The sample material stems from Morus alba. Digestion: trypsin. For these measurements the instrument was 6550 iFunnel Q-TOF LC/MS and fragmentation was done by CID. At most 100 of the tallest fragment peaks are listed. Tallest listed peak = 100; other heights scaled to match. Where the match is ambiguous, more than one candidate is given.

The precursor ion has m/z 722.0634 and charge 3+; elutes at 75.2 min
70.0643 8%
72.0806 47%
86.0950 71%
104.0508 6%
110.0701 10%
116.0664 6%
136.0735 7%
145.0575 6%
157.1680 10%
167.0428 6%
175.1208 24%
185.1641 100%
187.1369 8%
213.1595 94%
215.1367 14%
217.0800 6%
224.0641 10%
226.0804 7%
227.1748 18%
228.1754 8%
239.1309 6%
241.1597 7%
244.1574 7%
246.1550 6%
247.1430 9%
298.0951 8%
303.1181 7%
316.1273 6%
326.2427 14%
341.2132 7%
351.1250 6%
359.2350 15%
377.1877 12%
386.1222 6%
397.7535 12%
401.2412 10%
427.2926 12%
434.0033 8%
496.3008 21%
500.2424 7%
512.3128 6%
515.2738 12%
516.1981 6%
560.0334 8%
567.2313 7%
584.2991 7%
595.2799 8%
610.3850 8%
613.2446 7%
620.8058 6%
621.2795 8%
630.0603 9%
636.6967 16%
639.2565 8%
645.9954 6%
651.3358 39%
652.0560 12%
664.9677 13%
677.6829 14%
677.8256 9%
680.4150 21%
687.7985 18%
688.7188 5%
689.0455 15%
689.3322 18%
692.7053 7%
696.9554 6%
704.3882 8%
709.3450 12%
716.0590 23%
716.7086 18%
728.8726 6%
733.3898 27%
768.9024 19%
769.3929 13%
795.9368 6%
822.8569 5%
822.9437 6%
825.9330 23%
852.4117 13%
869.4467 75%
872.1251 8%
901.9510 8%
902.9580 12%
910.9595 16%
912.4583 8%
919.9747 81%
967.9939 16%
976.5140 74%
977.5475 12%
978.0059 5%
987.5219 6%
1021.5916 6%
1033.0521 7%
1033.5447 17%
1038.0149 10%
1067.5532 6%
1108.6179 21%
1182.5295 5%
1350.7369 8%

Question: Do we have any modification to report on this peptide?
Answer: No reportable modification.

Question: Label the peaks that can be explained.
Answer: 175.1208 = y1 +R; 246.1550 = y2 +A; 359.2350 = y3 +L; 496.3008 = y4 +H; 680.4150 = y6 +AL; 1021.5916 = y9 +NNI; 1108.6179 = y10 +S; 1350.7369 = y12 +EI; 733.3898 = y13^2 +D; 768.9024 = y14^2 +A; 825.9330 = y15^2 +N; 869.4467 = y16^2 +S; 919.9747 = y17^2 +T; 976.5140 = y18^2 +L; 1033.0521 = y19^2 +L; 213.1595 = b2 +VL; 326.2427 = b3 +L; 427.2926 = b4 +T; 910.9595 = y17-H2O^2; 967.9939 = y18-NH3^2; 185.1641 = a2; 716.0590 = precursor-H2O^3; 215.1367 = LT internal; 227.1748 = LL internal; 316.1273 = SNN internal; 72.0806 = immonium V; 86.0950 = immonium L/I; 110.0701 = immonium H; 1033.5447 = y19^2+i

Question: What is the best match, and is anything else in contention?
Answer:
* VLLTSNADEISNNIALHLAR - 0.99

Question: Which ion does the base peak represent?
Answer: m/z: 185.1641 | Ion: a2 | Description: the first 2 residues (VL), charge 1+, minus CO

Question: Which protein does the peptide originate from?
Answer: Uncharacterized protein (L484_010796, W9SIL0, Morus notabilis), residues 9 to 28.